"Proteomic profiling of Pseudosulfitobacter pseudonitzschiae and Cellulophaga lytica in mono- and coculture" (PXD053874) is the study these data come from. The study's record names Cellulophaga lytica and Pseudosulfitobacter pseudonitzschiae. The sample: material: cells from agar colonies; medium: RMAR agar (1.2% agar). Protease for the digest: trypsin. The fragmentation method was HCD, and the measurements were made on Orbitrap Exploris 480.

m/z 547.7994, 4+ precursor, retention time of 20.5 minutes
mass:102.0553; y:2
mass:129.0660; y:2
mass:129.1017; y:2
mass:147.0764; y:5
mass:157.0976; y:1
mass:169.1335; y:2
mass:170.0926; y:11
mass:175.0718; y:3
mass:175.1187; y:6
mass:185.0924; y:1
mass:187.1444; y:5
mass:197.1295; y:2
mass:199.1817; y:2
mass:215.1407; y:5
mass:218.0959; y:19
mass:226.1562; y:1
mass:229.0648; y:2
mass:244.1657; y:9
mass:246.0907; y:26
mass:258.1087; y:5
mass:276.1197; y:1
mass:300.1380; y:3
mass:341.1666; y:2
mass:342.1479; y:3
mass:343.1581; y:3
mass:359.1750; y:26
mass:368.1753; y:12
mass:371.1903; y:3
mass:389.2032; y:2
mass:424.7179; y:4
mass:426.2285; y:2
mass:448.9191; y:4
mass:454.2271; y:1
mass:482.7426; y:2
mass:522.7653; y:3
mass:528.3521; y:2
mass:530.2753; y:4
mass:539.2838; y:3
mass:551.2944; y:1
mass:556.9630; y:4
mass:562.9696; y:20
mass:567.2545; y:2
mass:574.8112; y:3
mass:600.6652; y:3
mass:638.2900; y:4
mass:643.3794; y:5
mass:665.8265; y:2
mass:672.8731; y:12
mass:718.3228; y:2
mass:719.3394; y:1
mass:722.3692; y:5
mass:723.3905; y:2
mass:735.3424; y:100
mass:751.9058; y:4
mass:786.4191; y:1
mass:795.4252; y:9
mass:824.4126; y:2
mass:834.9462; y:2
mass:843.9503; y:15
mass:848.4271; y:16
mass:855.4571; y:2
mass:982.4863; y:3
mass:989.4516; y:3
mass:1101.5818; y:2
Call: SSTIIPSGTPVHRPN[+0.9840]GQTLPK [strong]
PTMs: deamidation on N15 | Chemical formula: C95H158N28O31 | Cleavages seen: 12 of 20 | Organism: Cellulophaga lytica | Observed mass: 2187.168 Da
Matched peaks:
244.1657  y2
643.3794  y6
855.4571  y8
574.8112  y10++
672.8731  y12++
448.9191  y12+++
723.3905  y13++
751.9058  y14++
795.4252  y15++
843.9503  y16++
562.9696  y16+++
600.6652  y17+++
175.0718  b2
276.1197  b3
389.2032  b4
129.1017  y1-H2O
226.1562  y2-H2O
786.4191  y15-H2O++
834.9462  y16-H2O++
258.1087  b3-H2O
371.1903  b4-H2O
147.0764  a2
539.2838  internal-PSGTPV